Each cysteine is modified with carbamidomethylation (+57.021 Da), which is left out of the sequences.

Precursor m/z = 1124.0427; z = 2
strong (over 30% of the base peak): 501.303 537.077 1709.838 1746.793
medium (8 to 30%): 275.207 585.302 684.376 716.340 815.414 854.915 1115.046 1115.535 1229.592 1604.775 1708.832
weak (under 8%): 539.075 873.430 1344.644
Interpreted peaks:
| m/z | ion |
|---|---|
| 275.207 | y2 +KK |
| 501.303 | y4 +PE |
| 873.430 | y8 |
| 1229.592 | y11 +NLE |
| 1604.775 | y14 +FLD |
| 716.340 | b13 2+ |
| 1746.793 | b16 +EAD |
| 1115.046 | p-H2O 2+ |
| 1115.535 | p-NH3 2+ |
Top candidate: ADAEKQFLDNLEGEADPEKK (0.90)
Modifications: none; Formula: C96H151N25O37; Calculated monoisotopic mass: 2246.0703 Da; Precursor error: +0.3 ppm; Explained intensity: 43%; Protein match: GMP synthase [glutamine-hydrolyzing] (guaA, Q88P21); Position in protein: 288-307; Organism: Pseudomonas putida

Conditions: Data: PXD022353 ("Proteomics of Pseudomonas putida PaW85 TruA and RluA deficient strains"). The origin of the sample is Pseudomonas putida KT2440. Experimental condition: strain: PaW85 (KT2440 isogenic); material: whole cells; genotype: rluA deletion; medium: M9 glucose + casamino acids; time: mid-log phase. For digestion, trypsin was used. For these measurements the instrument was LTQ Orbitrap XL.